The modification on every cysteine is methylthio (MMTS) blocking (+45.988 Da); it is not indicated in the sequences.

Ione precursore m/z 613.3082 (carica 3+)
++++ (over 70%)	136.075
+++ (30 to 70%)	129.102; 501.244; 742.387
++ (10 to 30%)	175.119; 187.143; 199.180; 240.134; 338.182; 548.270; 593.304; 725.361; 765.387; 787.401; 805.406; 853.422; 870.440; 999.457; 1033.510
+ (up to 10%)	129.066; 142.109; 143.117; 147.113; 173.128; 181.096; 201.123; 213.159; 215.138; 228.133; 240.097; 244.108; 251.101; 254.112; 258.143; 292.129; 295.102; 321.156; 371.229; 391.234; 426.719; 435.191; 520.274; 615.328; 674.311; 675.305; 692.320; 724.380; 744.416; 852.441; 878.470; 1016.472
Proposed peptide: EKPSSYLYQQLYYR (99%)
Modifications: none
Bond coverage: 8 of 13
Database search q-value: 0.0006
Peak annotations: {"136.075": "Y immonium", "175.119": "y1", "240.134": "b2-H2O", "251.101": "internal-SY", "258.143": "b2", "292.129": "internal-YQ", "321.156": "y2-NH3", "338.182": "y2", "501.244": "y3", "548.270": "internal-PSSYL", "674.311": "b6-H2O", "675.305": "b6-NH3", "692.320": "b6", "725.361": "y5-NH3", "742.387": "y5", "787.401": "b7-H2O", "805.406": "b7", "853.422": "y6-NH3", "870.440": "y6", "1016.472": "y7-NH3", "1033.510": "y7"}

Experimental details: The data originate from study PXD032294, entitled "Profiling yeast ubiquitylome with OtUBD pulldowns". Species of origin: Saccharomyces cerevisiae. The sample: material: whole cell lysate, affinity pulldown eluate; medium: YPD; time: mid-exponential phase. Protease for the digest: trypsin. Acquisition instrument: Q Exactive.